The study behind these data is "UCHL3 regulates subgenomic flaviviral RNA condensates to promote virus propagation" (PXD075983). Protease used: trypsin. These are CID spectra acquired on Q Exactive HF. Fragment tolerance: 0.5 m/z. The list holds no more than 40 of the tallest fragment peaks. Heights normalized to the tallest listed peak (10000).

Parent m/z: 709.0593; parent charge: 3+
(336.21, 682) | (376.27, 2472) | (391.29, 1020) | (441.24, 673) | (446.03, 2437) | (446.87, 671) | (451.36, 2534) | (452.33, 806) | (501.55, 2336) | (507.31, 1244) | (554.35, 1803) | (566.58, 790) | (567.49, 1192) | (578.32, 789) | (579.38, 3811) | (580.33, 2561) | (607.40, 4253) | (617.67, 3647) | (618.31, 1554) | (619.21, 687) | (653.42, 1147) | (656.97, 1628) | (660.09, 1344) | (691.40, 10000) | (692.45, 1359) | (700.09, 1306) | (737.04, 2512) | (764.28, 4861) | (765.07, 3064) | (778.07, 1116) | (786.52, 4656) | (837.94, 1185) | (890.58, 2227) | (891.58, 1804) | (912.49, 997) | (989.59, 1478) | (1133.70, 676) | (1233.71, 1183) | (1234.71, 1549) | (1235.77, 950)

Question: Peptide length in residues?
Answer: 16 amino acid residues.

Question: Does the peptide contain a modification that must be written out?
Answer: Yes, it is modified: carbamidomethylation on C7 and a TMTpro tag on K16.

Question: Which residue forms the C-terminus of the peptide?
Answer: Lysine, K.

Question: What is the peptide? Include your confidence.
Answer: NNVLIVC(cam)VPNPPIDEK(tmtpro) (99%)

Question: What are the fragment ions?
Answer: 441.24 b4 | 451.36 y1 | 452.33 y1 13C | 554.35 b5 | 607.40 y8(2+) | 653.42 b6 | 656.97 y9(2+) | 737.04 y10(2+) | 764.28 b14-18(2+) | 786.52 y11(2+) | 837.94 b15(2+) | 890.58 y13-18(2+) | 912.49 b8

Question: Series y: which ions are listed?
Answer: y1, y8, y9, y10 and y11.

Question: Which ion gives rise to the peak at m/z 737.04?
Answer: m/z 737.04 is identified as y10(2+), representing the last 10 residues (CVPNPPIDEK), charge 2+.